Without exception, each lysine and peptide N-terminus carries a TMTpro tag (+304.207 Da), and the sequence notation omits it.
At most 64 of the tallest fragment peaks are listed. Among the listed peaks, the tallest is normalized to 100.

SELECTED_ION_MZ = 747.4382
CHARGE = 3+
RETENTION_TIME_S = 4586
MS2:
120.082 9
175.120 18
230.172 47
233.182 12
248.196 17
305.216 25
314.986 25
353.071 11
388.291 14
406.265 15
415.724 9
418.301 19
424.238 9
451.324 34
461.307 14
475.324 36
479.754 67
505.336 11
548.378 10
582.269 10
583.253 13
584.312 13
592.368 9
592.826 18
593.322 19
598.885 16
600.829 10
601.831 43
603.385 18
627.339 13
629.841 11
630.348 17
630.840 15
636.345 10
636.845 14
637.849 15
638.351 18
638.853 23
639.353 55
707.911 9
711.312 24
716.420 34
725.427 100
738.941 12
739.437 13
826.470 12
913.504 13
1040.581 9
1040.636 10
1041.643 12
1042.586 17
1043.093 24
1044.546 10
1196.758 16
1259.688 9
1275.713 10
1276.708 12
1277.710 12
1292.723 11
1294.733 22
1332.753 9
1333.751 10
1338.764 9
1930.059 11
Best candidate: TVSFSSMPSEKK - 0.90
Elemental formula: C81[13C]21H169N17[15N]6O29S | Calculated monoisotopic mass: 2239.2704 Da | Error: +10.0 ppm | Bonds covered: 8 of 11 | Species: Mus musculus
Interpreted peaks: {"120.082": "imm F", "305.216": "whole tag", "406.265": "b1", "451.324": "y1", "505.336": "b2", "592.368": "b3", "598.885": "y5++", "739.437": "b4", "826.470": "b5", "913.504": "b6", "1044.546": "b7", "1196.758": "y5"}

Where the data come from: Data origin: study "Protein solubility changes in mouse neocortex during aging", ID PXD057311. The origin of the sample is Mus musculus. Experimental condition: run type: fraction series; material: neocortex; fraction: basic pH fraction 20. The protease here was trypsin. Precursors were fragmented using HCD; instrument: Orbitrap Exploris 480.